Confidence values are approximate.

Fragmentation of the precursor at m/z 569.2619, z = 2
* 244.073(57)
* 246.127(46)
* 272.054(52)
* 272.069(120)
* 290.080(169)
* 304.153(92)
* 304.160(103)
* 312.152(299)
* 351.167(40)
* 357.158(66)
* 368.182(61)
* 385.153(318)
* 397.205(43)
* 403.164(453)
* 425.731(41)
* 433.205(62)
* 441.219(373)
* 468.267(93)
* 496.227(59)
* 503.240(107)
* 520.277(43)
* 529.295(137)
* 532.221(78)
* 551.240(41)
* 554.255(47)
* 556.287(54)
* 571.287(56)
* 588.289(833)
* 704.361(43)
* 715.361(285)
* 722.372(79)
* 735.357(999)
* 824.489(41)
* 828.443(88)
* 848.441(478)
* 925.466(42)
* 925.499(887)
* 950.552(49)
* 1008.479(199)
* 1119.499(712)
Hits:
- EC(cam)LFFHER - 99%
Formula: C51H72N14O14S
Precursor mass error: +1.7 ppm
Explained intensity: 54%
Bonds covered: 6 of 7
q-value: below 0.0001
Protein: N-succinylarginine dihydrolase 2 (astB2, Q9A7W1)
Order taken from the database: E7-R8
Ions assigned: {"304.16": "y2", "441.22": "y3", "588.29": "y4", "735.36": "y5", "368.18": "y5++", "848.44": "y6", "1008.48": "y7", "290.08": "b2", "403.16": "b3", "496.23": "y7-NH3++", "272.07": "b2-H2O", "385.15": "b3-H2O", "532.22": "b4-H2O"}

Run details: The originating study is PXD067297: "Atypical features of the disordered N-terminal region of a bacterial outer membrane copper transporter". Organism(s): Caulobacter vibrioides NA1000. The sample: strain: NA1000; medium: PYE. The sample was digested using trypsin. The spectra were recorded on timsTOF Pro.